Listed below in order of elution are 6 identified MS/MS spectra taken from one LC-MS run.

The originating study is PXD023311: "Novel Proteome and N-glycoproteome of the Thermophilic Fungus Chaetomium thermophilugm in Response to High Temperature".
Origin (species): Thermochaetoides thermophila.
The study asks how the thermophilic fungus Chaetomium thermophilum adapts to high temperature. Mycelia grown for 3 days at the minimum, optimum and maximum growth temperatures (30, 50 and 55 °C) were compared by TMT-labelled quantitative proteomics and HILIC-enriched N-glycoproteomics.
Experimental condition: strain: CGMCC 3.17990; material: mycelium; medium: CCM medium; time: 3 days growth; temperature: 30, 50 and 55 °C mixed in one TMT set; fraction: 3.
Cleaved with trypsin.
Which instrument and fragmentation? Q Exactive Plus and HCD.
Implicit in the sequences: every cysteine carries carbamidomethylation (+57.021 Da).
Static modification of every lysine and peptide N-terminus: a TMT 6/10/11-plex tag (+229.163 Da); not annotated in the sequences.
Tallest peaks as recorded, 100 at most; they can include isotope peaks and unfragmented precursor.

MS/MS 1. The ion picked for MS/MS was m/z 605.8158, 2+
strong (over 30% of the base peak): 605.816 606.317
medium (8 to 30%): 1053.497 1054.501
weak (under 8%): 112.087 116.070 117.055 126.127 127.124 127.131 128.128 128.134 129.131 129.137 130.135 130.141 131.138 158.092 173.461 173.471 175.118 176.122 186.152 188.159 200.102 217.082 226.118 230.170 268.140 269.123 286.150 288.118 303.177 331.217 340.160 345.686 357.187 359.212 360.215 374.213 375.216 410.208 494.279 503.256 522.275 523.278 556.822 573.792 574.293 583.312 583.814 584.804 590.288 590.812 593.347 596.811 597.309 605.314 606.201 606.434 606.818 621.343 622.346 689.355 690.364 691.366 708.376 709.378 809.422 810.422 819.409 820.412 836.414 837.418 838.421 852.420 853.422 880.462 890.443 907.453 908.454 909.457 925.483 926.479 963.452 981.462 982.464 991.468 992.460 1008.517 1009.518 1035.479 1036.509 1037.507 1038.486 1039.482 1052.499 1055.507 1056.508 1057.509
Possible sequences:
  EYVSEAQR: 0.99
Mods: only the fixed ones
Precursor mass error: -1.8 ppm
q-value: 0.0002
From protein: Aspartate-semialdehyde dehydrogenase (CTHT_0014710, G0S1T1)
Location: 276-283
Protein's organism: Chaetomium thermophilum
Neutral mass: 1209.617 Da
Residues the ladder does not order: none
Annotation:
605.816 prec++
606.317 prec++ isotope
837.418 b5
908.454 b6
175.118 y1
852.420 y7
374.213 y3
621.343 b3
129.137 tag reporter
359.212 b1
708.376 b4
838.421 b5 isotope
131.138 tag reporter
522.275 b2
128.128 tag reporter
130.141 tag reporter
230.170 whole tag
127.131 tag reporter
128.134 tag reporter
126.127 tag reporter
129.131 tag reporter
1036.509 b7
606.818 prec++ 2nd isotope
127.124 tag reporter
689.355 y6
909.457 b6 isotope
690.364 y6 isotope
809.422 a5
853.422 y7 isotope
596.811 prec-H2O++
331.217 a1
590.288 y5
597.309 prec-H2O++ isotope
286.150 y2-NH3
819.409 b5-H2O
1037.507 b7 isotope
158.092 y1-NH3
375.216 y3 isotope
622.346 b3 isotope
1008.517 a7
593.347 a3
880.462 a6
357.187 y3-NH3
494.279 a2
709.378 b4 isotope
200.102 int. AQ
810.422 a5 isotope
112.087 imm. R-NH3
523.278 b2 isotope
303.177 y2
503.256 y4
1009.518 a7 isotope
217.082 int. SE
820.412 b5-H2O isotope
130.135 tag reporter
890.443 b6-H2O
691.366 y6 2nd isotope
360.215 b1 isotope
288.118 int. SEA
176.122 y1 isotope

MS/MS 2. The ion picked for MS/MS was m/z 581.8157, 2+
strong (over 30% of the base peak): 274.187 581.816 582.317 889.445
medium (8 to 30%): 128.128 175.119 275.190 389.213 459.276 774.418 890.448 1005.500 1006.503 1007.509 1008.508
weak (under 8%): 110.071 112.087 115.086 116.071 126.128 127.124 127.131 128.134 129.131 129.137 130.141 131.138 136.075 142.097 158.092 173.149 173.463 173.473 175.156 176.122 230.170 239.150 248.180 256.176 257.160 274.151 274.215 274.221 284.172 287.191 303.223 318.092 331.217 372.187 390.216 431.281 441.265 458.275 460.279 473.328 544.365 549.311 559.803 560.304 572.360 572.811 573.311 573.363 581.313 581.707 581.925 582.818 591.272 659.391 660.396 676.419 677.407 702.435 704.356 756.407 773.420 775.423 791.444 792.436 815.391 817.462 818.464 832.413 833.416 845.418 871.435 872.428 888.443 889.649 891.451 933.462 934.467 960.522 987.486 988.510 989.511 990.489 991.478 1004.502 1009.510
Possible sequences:
  TQISDDVR: 0.99
Mods: only the fixed ones
Precursor mass error: -2.1 ppm
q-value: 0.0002
From protein: AMP-dependent synthetase/ligase domain-containing protein (CTHT_0030170, G0S3P9)
Location: 46-53
Protein's organism: Chaetomium thermophilum
Neutral mass: 1161.617 Da
Residues the ladder does not order: none
Annotation:
581.816 prec++
274.187 y2
889.445 b6
582.317 prec++ isotope
890.448 b6 isotope
774.418 b5
175.119 y1
459.276 b2
389.213 y3
275.190 y2 isotope
128.128 tag reporter
128.134 tag reporter
129.131 tag reporter
572.360 b3
230.170 whole tag
331.217 b1
775.423 b5 isotope
127.124 tag reporter
127.131 tag reporter
126.128 tag reporter
257.160 y2-NH3
129.137 tag reporter
572.811 prec-H2O++
988.510 b7
659.391 b4
832.413 y7
573.311 prec-H2O++ isotope
131.138 tag reporter
544.365 a3
871.435 b6-H2O
158.092 y1-NH3
130.141 tag reporter
704.356 y6
591.272 y5
989.511 b7 isotope
582.818 prec++ 2nd isotope
303.223 a1
573.363 b3 isotope
318.092 int. SDD
460.279 b2 isotope
833.416 y7 isotope
390.216 y3 isotope
431.281 a2
815.391 y7-NH3
891.451 b6 2nd isotope
112.087 imm. R-NH3
660.396 b4 isotope
441.265 b2-H2O
372.187 y3-NH3
960.522 a7
756.407 b5-H2O
256.176 y2-H2O
176.122 y1 isotope

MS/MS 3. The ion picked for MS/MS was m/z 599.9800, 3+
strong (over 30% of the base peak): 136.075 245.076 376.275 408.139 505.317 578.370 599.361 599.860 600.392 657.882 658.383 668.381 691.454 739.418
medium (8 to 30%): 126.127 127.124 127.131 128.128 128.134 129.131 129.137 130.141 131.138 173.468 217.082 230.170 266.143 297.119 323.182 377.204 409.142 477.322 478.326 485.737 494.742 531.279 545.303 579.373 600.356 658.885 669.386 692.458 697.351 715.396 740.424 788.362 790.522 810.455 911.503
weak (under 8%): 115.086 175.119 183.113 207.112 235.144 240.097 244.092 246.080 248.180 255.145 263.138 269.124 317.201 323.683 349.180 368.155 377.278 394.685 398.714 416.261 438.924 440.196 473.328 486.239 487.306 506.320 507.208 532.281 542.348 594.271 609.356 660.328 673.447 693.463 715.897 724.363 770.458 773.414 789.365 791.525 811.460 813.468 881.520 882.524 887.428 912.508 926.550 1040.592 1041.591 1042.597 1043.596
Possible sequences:
  M[Oxidation]PGPCVTAAYEK: 0.99
Mods: oxidation on M1
Precursor mass error: -1.4 ppm
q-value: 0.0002
From protein: adenine phosphoribosyltransferase (CTHT_0058720, G0SCX6)
Location: 140-151
Protein's organism: Chaetomium thermophilum
Neutral mass: 1796.918 Da
Residues the ladder does not order: P2-G3, P4-C5
Annotation:
668.381 y3
376.275 y1
136.075 imm. Y
505.317 y2
739.418 y4
531.279 b3
788.362 b5
377.204 b1
230.170 whole tag
810.455 y5
127.124 tag reporter
129.137 tag reporter
126.127 tag reporter
127.131 tag reporter
131.138 tag reporter
130.141 tag reporter
911.503 y6
669.386 y3 isotope
128.128 tag reporter
128.134 tag reporter
740.424 y4 isotope
129.131 tag reporter
789.365 b5 isotope
887.428 b6
506.320 y2 isotope
377.278 y1 isotope
532.281 b3 isotope
811.460 y5 isotope
724.363 b5-CH4SO
912.508 y6 isotope
487.306 y2-H2O

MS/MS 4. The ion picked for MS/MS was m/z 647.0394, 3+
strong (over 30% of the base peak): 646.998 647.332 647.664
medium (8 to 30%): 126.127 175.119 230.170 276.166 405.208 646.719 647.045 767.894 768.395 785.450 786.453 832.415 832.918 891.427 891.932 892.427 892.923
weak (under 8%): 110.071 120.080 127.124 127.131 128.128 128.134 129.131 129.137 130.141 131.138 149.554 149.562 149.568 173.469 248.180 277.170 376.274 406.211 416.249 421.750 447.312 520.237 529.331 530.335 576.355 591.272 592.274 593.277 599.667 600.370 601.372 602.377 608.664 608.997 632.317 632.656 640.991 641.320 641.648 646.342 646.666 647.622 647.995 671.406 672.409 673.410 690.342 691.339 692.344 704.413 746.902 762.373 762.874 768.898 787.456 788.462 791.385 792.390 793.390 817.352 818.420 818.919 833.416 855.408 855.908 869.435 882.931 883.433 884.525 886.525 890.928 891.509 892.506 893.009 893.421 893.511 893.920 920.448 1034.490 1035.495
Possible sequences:
  VLREDVFFQEAK: 0.90
Mods: only the fixed ones
Precursor mass error: -0.9 ppm
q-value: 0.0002
From protein: 5'-3' exoribonuclease (CTHT_0008830, G0S058)
Location: 256-267
Protein's organism: Chaetomium thermophilum
Neutral mass: 1938.096 Da
Residues the ladder does not order: V1-D5, V6-F8
Annotation:
230.170 whole tag
126.127 tag reporter
127.131 tag reporter
128.134 tag reporter
128.128 tag reporter
129.131 tag reporter
127.124 tag reporter
421.750 b5++
131.138 tag reporter
129.137 tag reporter
130.141 tag reporter
376.274 y1
576.355 y3
447.312 y2
120.080 imm. F
704.413 y4
746.902 b10++

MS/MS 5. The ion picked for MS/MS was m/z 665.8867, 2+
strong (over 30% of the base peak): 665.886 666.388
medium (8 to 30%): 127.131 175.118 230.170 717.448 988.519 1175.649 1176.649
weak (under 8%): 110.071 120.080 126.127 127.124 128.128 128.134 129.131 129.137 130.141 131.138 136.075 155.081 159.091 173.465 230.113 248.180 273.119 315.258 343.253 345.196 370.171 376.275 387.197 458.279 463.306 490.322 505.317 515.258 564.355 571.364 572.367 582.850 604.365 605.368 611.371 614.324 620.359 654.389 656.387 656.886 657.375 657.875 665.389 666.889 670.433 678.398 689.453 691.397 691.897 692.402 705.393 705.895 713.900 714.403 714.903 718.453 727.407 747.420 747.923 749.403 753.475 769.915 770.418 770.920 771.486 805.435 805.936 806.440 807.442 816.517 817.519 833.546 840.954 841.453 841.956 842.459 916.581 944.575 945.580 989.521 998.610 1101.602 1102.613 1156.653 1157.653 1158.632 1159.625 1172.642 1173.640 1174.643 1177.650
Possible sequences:
  LFNIVQPDR: 0.99
Mods: only the fixed ones
Precursor mass error: -1.4 ppm
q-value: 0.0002
From protein: Pantoate--beta-alanine ligase (CTHT_0031170, G0S4J3)
Location: 177-185
Protein's organism: Chaetomium thermophilum
Neutral mass: 1329.759 Da
Residues the ladder does not order: P7-D8
Annotation:
665.886 prec++
666.388 prec++ isotope
230.170 whole tag
175.118 y1
127.131 tag reporter
988.519 y8
717.448 b4
127.124 tag reporter
126.127 tag reporter
944.575 b6
816.517 b5
343.253 b1
604.365 b3
128.134 tag reporter
128.128 tag reporter
129.131 tag reporter
841.453 y7
370.171 y3-NH3
130.141 tag reporter
129.137 tag reporter
1156.653 b8
131.138 tag reporter
989.521 y8 isotope
315.258 a1
657.375 prec-NH3++
666.889 prec++ 2nd isotope
120.080 imm. F
1157.653 b8 isotope
656.886 prec-H2O++
387.197 y3
817.519 b5 isotope
945.580 b6 isotope
689.453 a4
490.322 b2
614.324 y5
718.453 b4 isotope
727.407 y6
605.368 b3 isotope
657.875 prec-NH3++ isotope
916.581 a6
842.459 y7 isotope
515.258 y4
273.119 y2-NH3

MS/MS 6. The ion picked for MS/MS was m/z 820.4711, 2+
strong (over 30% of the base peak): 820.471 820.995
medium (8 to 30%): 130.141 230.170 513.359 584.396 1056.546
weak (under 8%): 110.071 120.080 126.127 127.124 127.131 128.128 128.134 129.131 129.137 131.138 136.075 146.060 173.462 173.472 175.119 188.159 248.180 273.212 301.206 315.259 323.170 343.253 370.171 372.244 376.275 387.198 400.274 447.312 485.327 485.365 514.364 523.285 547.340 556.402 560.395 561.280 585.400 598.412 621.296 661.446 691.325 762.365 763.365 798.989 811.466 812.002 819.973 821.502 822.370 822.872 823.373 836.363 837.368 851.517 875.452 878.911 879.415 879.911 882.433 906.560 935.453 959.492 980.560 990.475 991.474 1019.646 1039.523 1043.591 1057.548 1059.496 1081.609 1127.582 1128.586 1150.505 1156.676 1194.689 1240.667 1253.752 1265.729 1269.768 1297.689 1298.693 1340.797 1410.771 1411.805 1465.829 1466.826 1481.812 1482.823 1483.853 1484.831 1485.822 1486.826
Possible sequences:
  LGLAPPQISFPDR: 0.99
Mods: only the fixed ones
Precursor mass error: -1.2 ppm
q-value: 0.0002
From protein: Multifunctional tryptophan biosynthesis protein (CTHT_0070860, G0SFH6)
Location: 278-290
Protein's organism: Chaetomium thermophilum
Neutral mass: 1638.928 Da
Residues the ladder does not order: P6-Q7, S9-F10, P11-D12
Annotation:
820.471 prec++
1056.546 y9
584.396 b4
230.170 whole tag
513.359 b3
130.141 tag reporter
129.137 tag reporter
131.138 tag reporter
1297.689 y12
1057.548 y9 isotope
127.131 tag reporter
175.119 y1
127.124 tag reporter
128.134 tag reporter
126.127 tag reporter
1127.582 y10
128.128 tag reporter
129.131 tag reporter
343.253 b1
1298.693 y12 isotope
400.274 b2
315.259 a1
585.400 b4 isotope
485.365 a3
1128.586 y10 isotope
370.171 y3-NH3
120.080 imm. F
906.560 b7
959.492 y8
1240.667 y11
1039.523 y9-NH3
1465.829 b12
556.402 a4
514.364 b3 isotope
387.198 y3
323.170 int. PPQ
811.466 prec-H2O++
621.296 y5
1466.826 b12 isotope
1019.646 b8
523.285 int. PPQIS
1253.752 b10